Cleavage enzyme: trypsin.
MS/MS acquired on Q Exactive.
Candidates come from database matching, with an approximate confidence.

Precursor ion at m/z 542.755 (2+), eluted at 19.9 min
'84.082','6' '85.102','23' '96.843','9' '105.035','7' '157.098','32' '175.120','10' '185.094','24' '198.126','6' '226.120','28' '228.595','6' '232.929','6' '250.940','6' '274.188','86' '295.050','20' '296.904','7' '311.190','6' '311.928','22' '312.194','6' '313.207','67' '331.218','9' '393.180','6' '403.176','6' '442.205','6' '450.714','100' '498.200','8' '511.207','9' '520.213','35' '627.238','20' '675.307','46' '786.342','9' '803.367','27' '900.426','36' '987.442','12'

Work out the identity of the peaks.
175.120: y(1)
274.188: y(2)
675.307: y(6)
803.367: y(7)
900.426: y(8)
450.714: y(8)^2
987.442: y(9)
185.094: b(2)
786.342: y(7)-17
442.205: y(8)-17^2
393.180: b(4)-17
157.098: a(2)
198.126: internal PQ-28
226.120: internal PQ
627.238: internal PQGDND

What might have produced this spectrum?
PSPQGDNDVR - very high